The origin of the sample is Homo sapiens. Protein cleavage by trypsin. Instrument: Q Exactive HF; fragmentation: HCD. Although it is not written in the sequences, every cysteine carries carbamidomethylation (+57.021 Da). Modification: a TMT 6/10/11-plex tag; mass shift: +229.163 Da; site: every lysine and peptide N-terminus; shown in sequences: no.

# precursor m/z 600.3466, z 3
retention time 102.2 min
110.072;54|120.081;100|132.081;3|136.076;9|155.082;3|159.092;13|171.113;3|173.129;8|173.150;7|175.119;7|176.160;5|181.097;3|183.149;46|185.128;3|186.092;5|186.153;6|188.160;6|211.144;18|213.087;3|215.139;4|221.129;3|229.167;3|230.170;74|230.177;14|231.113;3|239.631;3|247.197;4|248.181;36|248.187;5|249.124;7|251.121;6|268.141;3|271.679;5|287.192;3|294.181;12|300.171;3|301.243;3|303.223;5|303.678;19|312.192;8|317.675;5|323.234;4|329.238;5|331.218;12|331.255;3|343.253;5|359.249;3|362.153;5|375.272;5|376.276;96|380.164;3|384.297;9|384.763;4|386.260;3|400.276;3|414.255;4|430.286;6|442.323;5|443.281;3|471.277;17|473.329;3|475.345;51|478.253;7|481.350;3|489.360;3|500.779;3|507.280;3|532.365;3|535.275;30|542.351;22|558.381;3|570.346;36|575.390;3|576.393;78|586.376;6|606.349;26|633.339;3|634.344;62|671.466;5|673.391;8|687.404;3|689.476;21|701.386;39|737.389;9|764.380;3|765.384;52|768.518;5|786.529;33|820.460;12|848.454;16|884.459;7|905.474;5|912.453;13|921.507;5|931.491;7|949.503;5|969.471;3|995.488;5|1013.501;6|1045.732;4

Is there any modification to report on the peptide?
Yes, record oxidation on M2.

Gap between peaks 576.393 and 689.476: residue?
Observed difference: 113.083. Matching residue: leucine or isoleucine (L/I). Residue mass: 113.084.

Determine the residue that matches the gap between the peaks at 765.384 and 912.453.
Spacing 147.069 -> phenylalanine (F), residue mass 147.068.

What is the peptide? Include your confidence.
TM(+15.99)GVMFTPLTVK (very strong, 99%)

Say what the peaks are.
120.081 [immonium F] | 183.149 [internal PL-28] | 211.144 [internal PL] | 215.139 [internal LT] | 221.129 [internal FT-28] | 230.170 [intact tag] | 231.113 [internal FT-18] | 249.124 [internal FT] | 294.181 [internal TPL-18] | 303.223 [a1] | 312.192 [internal TPL] | 331.218 [b1] | 359.249 [y1-17] | 362.153 [internal MFT-18] | 376.276 [y1] | 380.164 [internal MFT] | 384.763 [y5-18^2] | 414.255 [b2-64] | 471.277 [b3-64] | 475.345 [y2] | 478.253 [b2] | 507.280 [a3] | 535.275 [b3] | 558.381 [y3-18] | 570.346 [b4-64] | 576.393 [y3] | 606.349 [a4] | 634.344 [b4] | 671.466 [y4-18] | 689.476 [y4] | 701.386 [b5-64] | 737.389 [a5] | 765.384 [b5] | 768.518 [y5-18] | 786.529 [y5] | 848.454 [b6-64] | 884.459 [a6] | 912.453 [b6] | 949.503 [b7-64] | 995.488 [b7-18] | 1013.501 [b7]

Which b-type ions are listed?
b1, b2, b3, b4, b5, b6 and b7.

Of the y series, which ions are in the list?
y1, y2, y3, y4 and y5.

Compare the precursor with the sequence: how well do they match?
That is an error of +2.3 ppm, since the calculated m/z is 600.3452.